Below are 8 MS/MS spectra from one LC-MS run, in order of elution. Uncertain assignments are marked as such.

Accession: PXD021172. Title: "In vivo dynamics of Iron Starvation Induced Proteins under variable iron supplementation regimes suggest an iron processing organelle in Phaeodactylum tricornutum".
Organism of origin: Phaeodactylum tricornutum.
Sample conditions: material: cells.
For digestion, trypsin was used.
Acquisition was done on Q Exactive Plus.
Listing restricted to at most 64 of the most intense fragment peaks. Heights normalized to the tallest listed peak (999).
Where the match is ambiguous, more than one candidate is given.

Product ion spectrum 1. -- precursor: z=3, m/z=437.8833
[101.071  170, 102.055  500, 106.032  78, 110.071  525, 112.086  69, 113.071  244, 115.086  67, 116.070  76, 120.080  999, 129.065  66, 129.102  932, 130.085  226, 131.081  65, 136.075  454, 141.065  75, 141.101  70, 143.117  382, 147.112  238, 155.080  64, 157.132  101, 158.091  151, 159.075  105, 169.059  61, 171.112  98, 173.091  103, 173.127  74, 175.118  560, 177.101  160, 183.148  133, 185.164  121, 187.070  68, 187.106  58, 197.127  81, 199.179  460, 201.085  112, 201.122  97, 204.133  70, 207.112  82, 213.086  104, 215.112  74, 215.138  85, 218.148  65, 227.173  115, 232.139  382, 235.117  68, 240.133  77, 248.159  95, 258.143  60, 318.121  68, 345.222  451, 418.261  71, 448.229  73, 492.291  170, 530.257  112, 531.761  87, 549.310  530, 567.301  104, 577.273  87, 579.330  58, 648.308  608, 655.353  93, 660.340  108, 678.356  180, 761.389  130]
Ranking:
- [Carbamidomethyl]-M[Oxidation]KETAEGFLGR 0.45
- M[Oxidation]KE[Carbamidomethyl]TAEGFLGR 0.20
Interpreted peaks for the leading candidate: 102.06 immonium E, 112.09 immonium R-NH3, 120.08 immonium F, 158.09 y1-NH3+, 175.12 y1+, 215.11 y2-NH3+, 232.14 y2+, 345.22 y3+, 492.29 y4+, 549.31 y5+, 660.34 y6-H2O+, 678.36 y6+

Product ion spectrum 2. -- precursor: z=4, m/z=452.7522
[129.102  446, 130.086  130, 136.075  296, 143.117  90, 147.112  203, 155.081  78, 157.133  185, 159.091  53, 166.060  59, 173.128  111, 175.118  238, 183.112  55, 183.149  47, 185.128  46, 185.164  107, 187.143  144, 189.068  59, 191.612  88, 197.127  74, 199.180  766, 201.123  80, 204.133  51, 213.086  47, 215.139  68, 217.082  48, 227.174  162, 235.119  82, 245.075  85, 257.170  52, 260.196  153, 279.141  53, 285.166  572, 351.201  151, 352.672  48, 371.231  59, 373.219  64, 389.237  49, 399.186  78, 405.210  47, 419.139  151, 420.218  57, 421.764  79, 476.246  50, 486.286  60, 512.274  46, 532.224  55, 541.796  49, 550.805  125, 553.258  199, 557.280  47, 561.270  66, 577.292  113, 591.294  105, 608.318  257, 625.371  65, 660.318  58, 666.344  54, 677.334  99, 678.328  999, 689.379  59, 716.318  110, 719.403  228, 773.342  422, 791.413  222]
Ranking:
- RQPPLDEETVLRPTR picked at isotope +1 0.99
Modifications: none
Bonds covered: 8 of 14
Stretches of unproven order: R1-Q2, P4-L5, T9-R12, P13-T14
Interpreted peaks: 175.12 y1+, 191.61 b3++, 257.17 a2+, 285.17 b2+, 373.22 y3+, 421.76 y7++, 486.29 y8++, 541.80 y9-H2O++, 550.81 y9++, 608.32 y10++, 625.37 y5-NH3+, 689.38 b6-H2O+

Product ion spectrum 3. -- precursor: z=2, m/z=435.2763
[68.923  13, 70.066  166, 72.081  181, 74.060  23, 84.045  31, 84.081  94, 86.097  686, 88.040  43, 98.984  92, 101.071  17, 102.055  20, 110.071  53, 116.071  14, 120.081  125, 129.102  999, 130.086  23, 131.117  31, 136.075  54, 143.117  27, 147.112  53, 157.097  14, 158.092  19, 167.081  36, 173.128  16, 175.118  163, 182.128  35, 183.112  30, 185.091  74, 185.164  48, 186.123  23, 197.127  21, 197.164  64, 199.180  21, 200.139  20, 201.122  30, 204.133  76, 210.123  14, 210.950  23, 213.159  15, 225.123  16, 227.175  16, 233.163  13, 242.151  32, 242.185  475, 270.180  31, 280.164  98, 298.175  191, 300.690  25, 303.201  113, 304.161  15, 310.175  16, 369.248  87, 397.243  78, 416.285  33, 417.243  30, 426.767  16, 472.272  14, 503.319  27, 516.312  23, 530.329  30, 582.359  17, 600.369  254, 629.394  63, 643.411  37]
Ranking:
- [Carbamidomethyl]-VIPSLVGK 0.90
Modifications: carbamidomethylation on the N-terminus
Bonds covered: 7 of 7
Stretches of unproven order: none
Interpreted peaks: 70.07 immonium P, 72.08 immonium V, 84.08 immonium K-NH3, 86.10 immonium L/I, 129.10 a1+, 130.09 y1-NH3+, 147.11 y1+, 157.10 b1+, 167.08 PS-H2O internal, 173.13 SL-CO internal, 183.11 SL-H2O internal, 185.09 PS internal, 185.16 LV-CO internal, 186.12 y2-H2O+, 201.12 SL internal, 204.13 y2+, 213.16 LV internal, 242.19 a2+, 270.18 b2+, 280.16 IPS-H2O internal, 298.18 IPS internal, 300.69 y6++, 303.20 y3+, 397.24 PSLV internal, 416.29 y4+, 503.32 y5+, 582.36 y6-H2O+, 600.37 y6+

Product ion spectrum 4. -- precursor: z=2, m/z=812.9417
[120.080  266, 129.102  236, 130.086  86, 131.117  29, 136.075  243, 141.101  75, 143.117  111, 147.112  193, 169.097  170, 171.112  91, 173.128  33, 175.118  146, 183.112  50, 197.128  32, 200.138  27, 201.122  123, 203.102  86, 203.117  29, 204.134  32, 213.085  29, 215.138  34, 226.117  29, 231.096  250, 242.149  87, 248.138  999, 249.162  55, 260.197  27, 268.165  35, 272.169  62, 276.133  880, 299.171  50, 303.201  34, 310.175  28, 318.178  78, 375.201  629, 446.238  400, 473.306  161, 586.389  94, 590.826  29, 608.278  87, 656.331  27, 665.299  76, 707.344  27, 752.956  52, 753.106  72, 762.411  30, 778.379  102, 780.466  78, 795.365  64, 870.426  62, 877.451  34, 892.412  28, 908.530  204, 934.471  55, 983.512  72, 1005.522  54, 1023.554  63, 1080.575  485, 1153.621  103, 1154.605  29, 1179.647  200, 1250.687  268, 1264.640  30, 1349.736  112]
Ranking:
- [Carbamidomethyl]-AFVAVGDGAGHIGLGVK 0.75
Interpreted peaks: 120.08 immonium F, 129.10 y1-H2O+, 130.09 y1-NH3+, 143.12 VA-CO internal, 147.11 y1+, 171.11 VA internal, 248.14 a2+, 276.13 b2+, 303.20 y3+, 318.18 FVA internal, 375.20 b3+, 446.24 b4+, 473.31 y5+, 586.39 y6+, 780.47 y8+, 908.53 y10+, 1023.55 y11+, 1080.58 y12+, 1179.65 y13+, 1250.69 y14+, 1349.74 y15+

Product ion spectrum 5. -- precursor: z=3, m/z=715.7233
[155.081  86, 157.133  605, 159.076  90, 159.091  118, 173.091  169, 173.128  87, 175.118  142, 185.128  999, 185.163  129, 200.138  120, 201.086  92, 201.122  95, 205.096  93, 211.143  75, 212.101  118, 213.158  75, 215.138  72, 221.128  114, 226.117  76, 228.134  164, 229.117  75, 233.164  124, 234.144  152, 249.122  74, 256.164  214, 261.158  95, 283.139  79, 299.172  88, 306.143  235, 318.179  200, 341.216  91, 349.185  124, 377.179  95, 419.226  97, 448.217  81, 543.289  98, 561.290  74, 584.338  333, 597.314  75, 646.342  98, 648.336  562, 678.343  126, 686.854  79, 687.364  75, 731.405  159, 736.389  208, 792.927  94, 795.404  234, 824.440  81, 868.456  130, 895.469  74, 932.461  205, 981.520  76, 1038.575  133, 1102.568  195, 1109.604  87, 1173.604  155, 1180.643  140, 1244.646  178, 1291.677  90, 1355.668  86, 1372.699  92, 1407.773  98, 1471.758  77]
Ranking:
- LAATGFIVQAAGIHFPGM[Oxidation]LSK 0.55
- LAATGFIVQAAGIHFP[Oxidation]GMLSK 0.45
Interpreted peaks for the leading candidate: 155.08 PG internal, 157.13 a2+, 159.08 TG internal, 173.09 AT internal, 173.13 LS-CO internal, 185.13 b2+, 185.16 IV-CO internal, 200.14 VQ-CO internal, 201.12 LS internal, 205.10 GF internal, 213.16 IV internal, 228.13 VQ internal, 233.16 FI-CO internal, 234.14 y2+, 256.16 b3+, 261.16 FI internal, 299.17 VQA internal, 306.14 TGF internal, 318.18 GFI internal, 341.22 IVQ internal, 377.18 ATGF internal, 419.23 TGFI internal, 543.29 b6-H2O+, 584.34 y6-CH4SO+, 648.34 y6+, 678.34 y13-NH3++, 686.85 y13++, 731.41 y7-CH4SO+, 736.39 y14++, 792.93 y15++, 795.40 y7+, 932.46 y8+, 1038.58 y10-CH4SO+, 1102.57 y10+, 1109.60 y11-CH4SO+, 1173.60 y11+, 1180.64 y12-CH4SO+, 1244.65 y12+, 1355.67 y13-NH3+, 1372.70 y13+, 1407.77 y14-CH4SO+, 1471.76 y14+

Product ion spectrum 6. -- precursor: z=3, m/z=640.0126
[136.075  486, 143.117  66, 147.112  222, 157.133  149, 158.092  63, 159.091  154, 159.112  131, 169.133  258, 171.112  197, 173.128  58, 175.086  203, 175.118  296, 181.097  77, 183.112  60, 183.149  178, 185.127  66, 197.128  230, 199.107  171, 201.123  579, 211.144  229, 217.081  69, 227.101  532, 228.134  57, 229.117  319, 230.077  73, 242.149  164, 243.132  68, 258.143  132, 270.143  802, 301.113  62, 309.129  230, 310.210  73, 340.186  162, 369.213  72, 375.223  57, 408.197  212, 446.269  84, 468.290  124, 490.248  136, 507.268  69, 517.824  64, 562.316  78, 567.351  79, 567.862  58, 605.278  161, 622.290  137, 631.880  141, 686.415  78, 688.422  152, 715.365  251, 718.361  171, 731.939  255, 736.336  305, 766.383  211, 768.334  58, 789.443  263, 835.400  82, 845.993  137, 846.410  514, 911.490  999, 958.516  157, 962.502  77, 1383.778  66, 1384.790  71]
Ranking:
- TSAAKDILSAIGALDDVEK picked at isotope +1 0.90
Modifications: none
Bonds covered: 7 of 18
Stretches of unproven order: T1-A10, G12-A13, V17-E18
Interpreted peaks: 147.11 y1+, 258.14 y2-H2O+, 375.22 y3+, 490.25 y4+, 507.27 y10-NH3++, 605.28 y5+, 718.36 y6+, 846.41 y8+, 958.52 b10+

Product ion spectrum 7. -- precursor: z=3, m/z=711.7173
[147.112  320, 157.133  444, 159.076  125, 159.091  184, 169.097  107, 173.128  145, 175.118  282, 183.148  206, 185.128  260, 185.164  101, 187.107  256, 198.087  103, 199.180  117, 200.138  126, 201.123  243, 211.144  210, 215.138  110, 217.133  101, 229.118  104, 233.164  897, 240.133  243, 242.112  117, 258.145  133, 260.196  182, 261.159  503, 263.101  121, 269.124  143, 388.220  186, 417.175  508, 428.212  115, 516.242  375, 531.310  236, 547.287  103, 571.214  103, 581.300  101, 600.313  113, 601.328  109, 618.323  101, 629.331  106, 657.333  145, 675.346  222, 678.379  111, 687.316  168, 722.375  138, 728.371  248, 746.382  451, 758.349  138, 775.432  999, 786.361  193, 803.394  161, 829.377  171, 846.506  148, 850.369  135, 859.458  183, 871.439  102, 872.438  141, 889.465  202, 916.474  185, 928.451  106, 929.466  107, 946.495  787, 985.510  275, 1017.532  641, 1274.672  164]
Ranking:
- FLAGSAAGAIGSIAGNPFD[Carbamidomethyl]VLK 0.75
Interpreted peaks: 147.11 y1+, 157.13 LA-CO internal, 159.08 SA internal, 173.13 SI-CO internal, 185.13 LA internal, 201.12 SI internal, 233.16 a2+, 240.13 IGS-H2O internal, 258.15 IGS internal, 260.20 y2+, 261.16 b2+, 269.12 GNP internal, 388.22 y6++, 417.18 PFD[Carbamidomethyl] internal, 516.24 PFD[Carbamidomethyl]V internal, 531.31 y4+, 547.29 b6+, 600.31 b7-H2O+, 618.32 b7+, 629.33 y12-NH3++, 657.33 b8-H2O+, 675.35 b8+, 678.38 y5+, 728.37 b9-H2O+, 746.38 b9+, 775.43 y6+, 859.46 b10+, 929.47 y8-NH3+, 946.50 y8+, 985.51 b12-H2O+, 1017.53 y9+, 1274.67 y12+

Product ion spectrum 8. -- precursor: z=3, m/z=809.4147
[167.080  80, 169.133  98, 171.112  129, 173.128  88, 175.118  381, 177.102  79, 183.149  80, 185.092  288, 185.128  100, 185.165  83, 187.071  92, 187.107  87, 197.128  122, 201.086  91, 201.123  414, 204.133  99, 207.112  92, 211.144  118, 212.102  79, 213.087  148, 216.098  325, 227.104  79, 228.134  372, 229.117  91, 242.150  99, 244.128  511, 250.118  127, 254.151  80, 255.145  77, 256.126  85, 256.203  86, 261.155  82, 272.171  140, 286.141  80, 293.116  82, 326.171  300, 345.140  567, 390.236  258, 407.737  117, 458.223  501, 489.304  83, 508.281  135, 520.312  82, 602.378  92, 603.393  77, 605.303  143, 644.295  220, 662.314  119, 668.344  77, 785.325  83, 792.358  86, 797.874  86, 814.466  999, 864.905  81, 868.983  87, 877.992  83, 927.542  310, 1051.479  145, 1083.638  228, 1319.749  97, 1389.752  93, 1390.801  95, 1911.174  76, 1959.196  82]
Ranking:
- [Carbamidomethyl]-TGELFGFQNYEGVIPDIVTAAK 0.75
Interpreted peaks: 183.15 IP-CO internal, 185.09 PD-CO internal, 187.07 GE internal, 187.11 y4-NH3++, 201.12 y2-NH3+, 211.14 IP internal, 213.09 PD internal, 216.10 b2+, 229.12 DI internal, 244.13 TAA internal, 286.14 EGV internal, 326.17 IPD internal, 345.14 b3+, 390.24 y4+, 407.74 y8++, 458.22 b4+, 489.30 y5+, 644.30 b6-H2O+, 662.31 b6+, 814.47 y8+, 927.54 y9+, 1051.48 b9+, 1083.64 y11+